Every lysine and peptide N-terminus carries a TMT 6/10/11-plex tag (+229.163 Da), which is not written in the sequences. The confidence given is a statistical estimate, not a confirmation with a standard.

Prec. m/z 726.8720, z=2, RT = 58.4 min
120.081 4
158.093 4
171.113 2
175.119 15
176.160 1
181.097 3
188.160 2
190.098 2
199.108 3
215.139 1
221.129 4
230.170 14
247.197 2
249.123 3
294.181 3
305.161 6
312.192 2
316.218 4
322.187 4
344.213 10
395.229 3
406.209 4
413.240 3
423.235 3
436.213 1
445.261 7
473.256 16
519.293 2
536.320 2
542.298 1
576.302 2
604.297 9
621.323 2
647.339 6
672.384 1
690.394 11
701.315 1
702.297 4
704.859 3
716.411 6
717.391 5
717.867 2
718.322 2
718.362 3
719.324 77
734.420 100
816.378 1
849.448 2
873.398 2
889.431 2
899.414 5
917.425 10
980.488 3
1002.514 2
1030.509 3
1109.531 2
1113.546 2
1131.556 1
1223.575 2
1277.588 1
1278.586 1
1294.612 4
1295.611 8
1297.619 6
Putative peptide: NEMDPTLTFR - 0.99
Bond coverage: 9 of 9
Order not fixed by the main ion series: none
Fragment annotation:
120.081 immonium F
158.093 y1-NH3
171.113 PT-CO internal
175.119 y1
181.097 PT-H2O internal
199.108 PT internal
215.139 TL internal
221.129 TF-CO internal
230.170 intact tag
249.123 TF internal
294.181 PTL-H2O internal
305.161 y2-NH3
312.192 PTL internal
316.218 a1
322.187 y2
344.213 b1
406.209 y3-NH3
413.240 PTLT internal
423.235 y3
445.261 a2
473.256 b2
519.293 y4-NH3
536.320 y4
576.302 a3
604.297 b3
701.315 b4-H2O
702.297 b4-NH3
716.411 y6-H2O
717.391 y6-NH3
717.867 parent-H2O++
718.362 parent-NH3++
719.324 b4
734.420 y6
816.378 b5
849.448 y7
889.431 a6
899.414 b6-H2O
917.425 b6
980.488 y8
1002.514 a7
1030.509 b7
1109.531 y9
1113.546 b8-H2O
1131.556 b8

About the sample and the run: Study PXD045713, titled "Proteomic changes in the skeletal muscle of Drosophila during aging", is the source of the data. Organism(s): Drosophila melanogaster. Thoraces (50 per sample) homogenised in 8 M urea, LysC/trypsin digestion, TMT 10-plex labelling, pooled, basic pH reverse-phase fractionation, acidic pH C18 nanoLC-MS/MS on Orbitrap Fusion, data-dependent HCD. The sample: run type: fraction series; strain: w1118; material: thorax (skeletal muscle), male; mixed conditions: age 1 week and 8 weeks; fraction: 11. The digesting enzyme was trypsin. These are HCD spectra acquired on Orbitrap Fusion.